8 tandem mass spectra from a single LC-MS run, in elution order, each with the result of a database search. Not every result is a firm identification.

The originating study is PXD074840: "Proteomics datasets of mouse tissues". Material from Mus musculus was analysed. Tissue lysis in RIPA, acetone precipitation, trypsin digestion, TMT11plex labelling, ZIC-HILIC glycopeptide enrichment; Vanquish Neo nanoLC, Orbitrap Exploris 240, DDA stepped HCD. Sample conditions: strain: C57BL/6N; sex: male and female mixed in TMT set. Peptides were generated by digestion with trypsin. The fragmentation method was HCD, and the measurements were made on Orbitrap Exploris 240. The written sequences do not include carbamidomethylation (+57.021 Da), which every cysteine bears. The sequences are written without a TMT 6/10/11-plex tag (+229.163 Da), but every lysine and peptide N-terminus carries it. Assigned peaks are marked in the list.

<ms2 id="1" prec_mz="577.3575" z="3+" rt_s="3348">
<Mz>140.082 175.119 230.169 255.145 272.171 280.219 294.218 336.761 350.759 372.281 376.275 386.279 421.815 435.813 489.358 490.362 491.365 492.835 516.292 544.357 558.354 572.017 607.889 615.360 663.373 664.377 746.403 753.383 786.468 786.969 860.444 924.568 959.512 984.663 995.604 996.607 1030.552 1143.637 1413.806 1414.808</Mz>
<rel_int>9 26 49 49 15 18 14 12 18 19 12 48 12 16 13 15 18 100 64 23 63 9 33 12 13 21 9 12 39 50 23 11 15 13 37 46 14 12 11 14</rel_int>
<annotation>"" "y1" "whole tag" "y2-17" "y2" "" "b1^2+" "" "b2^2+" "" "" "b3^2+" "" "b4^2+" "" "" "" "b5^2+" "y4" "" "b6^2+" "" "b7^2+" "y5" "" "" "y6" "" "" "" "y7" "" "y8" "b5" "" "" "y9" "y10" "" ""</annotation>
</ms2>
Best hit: KLAVNMVPFPR
How sure: confident
Chemical formula: C75[13C]8H138N18[15N]2O17S
Mass error: +1.6 ppm
Measured neutral mass: 1729.051 Da
Stretches of unproven order: P8-F9

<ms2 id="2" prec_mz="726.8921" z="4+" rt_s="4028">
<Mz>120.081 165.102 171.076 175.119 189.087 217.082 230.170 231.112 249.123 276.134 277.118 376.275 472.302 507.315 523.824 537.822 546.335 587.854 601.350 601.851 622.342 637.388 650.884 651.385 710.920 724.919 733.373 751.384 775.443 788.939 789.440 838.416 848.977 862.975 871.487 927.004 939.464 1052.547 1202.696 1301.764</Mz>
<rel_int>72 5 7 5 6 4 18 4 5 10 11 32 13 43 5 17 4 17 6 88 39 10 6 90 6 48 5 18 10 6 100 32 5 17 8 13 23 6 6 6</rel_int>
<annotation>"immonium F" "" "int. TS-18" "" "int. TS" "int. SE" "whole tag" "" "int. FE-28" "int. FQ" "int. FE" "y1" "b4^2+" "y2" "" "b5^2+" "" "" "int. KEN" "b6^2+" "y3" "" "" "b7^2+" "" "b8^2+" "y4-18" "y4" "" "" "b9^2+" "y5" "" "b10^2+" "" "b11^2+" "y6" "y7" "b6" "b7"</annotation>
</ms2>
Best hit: IKENMQVFEFQLTSEDMK
How sure: confident
Chemical formula: C121[13C]12H213N26[15N]3O38S2
Mass error: +0.4 ppm
Measured neutral mass: 2903.539 Da
Stretches of unproven order: I1-N4

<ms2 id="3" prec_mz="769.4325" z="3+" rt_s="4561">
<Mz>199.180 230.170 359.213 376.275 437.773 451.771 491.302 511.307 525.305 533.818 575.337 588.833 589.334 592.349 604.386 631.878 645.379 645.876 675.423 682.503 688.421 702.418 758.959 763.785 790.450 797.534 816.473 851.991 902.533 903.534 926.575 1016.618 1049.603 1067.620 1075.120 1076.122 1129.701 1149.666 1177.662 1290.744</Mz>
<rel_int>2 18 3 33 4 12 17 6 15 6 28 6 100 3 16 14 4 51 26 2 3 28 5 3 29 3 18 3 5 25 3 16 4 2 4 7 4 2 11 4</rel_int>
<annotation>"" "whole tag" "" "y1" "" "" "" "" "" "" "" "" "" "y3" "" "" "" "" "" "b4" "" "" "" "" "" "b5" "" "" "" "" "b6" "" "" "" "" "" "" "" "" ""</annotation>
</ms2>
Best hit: ILLLDEATSALDTESEK
How sure: fairly confident
Chemical formula: C95[13C]8H174N20[15N]2O36
Mass error: +3.7 ppm
Measured neutral mass: 2305.276 Da
Stretches of unproven order: I1-L4, A7-E14, S15-E16

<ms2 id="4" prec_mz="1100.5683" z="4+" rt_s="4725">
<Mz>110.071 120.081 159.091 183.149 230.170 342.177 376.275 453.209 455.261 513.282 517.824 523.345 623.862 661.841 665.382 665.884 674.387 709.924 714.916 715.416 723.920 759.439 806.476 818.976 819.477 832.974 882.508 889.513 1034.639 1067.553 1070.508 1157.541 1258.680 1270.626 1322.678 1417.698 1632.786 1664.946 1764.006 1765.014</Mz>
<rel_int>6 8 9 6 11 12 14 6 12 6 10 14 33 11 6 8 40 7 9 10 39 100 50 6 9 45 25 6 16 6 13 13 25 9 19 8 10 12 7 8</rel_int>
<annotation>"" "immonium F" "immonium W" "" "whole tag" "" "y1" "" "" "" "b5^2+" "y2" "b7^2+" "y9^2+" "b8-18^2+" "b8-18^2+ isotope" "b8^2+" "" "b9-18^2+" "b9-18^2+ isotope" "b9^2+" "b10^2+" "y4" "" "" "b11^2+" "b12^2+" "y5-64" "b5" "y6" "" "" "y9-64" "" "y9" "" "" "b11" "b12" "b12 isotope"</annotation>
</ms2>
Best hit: KIGYNPDTVAFVPISGWNGDNMLEPSANM(ox)PWFK
How sure: fairly confident
Chemical formula: C194[13C]12H307N44[15N]3O55S2
Mass error: +0.3 ppm
Measured neutral mass: 4398.244 Da
Stretches of unproven order: K1-N5, P6-D7, P13-E24, P25-A27, N28-M29, P30-W31

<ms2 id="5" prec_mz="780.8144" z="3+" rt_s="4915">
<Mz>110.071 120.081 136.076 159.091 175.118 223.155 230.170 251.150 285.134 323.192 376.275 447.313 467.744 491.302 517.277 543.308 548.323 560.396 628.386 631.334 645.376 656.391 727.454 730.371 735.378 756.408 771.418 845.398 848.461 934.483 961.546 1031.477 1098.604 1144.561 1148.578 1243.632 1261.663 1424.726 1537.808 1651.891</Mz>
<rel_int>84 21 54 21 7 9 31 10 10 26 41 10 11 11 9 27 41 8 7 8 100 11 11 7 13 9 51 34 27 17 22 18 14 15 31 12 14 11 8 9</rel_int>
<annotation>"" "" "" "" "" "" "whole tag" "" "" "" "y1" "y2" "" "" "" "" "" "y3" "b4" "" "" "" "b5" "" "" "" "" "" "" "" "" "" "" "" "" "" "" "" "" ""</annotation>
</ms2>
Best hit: LDAVVIGSGIGGLASAAVLAK
How sure: fairly confident
Chemical formula: C100[13C]8H188N24[15N]2O30
Mass error: +0.9 ppm
Measured neutral mass: 2339.421 Da
Stretches of unproven order: L1-V4, I6-V18
Likely interfering peptide: NAQLDYVDLYIIHFPMALQPGDK (4+), giving y2 491.302, b3 543.308, y3 548.323, y4 645.376, b4 656.391, b5 771.418, b6 934.483, b8 1148.578, b9 1261.663, b10 1424.726, b11 1537.808

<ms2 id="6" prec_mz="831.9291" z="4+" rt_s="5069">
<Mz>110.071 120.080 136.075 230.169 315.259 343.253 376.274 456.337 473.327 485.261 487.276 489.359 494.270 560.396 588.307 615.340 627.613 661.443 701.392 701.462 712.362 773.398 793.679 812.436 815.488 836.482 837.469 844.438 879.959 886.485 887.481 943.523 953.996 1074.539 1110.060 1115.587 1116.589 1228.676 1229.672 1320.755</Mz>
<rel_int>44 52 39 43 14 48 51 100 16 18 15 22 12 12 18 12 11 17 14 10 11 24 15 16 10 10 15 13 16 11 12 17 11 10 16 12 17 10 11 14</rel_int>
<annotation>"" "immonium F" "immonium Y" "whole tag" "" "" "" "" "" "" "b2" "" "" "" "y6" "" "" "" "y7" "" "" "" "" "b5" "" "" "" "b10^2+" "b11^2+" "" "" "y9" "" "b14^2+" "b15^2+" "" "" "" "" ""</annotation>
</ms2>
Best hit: EQPLDEEMKEAFQNAYLELGGLGER
How sure: fairly confident
Chemical formula: C140[13C]8H232N34[15N]2O48S
Mass error: +3.7 ppm
Measured neutral mass: 3323.687 Da
Stretches of unproven order: E1-Q2, P3-D5, E6-E10, F12-N14, L17-E18, G20-R25

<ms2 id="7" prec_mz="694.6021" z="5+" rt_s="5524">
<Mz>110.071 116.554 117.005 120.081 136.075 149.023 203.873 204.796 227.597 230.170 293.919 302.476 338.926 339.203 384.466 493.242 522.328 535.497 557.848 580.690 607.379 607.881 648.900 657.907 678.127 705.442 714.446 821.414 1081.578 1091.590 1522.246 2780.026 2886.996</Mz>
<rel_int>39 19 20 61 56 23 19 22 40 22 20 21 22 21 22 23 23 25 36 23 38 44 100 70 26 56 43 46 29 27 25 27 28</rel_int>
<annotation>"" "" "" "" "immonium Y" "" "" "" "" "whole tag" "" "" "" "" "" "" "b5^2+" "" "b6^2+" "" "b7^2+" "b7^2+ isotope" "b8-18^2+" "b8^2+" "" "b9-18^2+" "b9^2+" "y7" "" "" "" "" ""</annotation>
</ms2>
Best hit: KEVVEAVTIVETPPMVVVGIVGYVETPR
How sure: tentative
Measured neutral mass: 3467.974 Da

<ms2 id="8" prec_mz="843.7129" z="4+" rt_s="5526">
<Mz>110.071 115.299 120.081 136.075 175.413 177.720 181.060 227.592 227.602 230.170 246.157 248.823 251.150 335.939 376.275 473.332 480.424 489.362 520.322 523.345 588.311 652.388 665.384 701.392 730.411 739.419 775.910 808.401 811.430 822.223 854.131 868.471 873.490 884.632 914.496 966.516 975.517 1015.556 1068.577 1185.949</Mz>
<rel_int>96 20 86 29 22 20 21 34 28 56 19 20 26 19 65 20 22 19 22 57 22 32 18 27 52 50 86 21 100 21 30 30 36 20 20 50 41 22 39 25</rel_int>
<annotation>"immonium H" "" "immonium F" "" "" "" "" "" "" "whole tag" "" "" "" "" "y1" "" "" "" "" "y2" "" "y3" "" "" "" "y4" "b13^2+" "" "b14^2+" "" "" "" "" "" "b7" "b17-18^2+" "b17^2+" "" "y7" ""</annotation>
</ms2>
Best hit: NAPPSFAVAVTHEAISQLLQTDLSEFK
How sure: fairly confident
Chemical formula: C147[13C]8H245N35[15N]2O46
Mass error: +1.4 ppm
Measured neutral mass: 3370.822 Da
Stretches of unproven order: N1-A7, V8-E13, I15-Q17, L18-Q20, T21-L23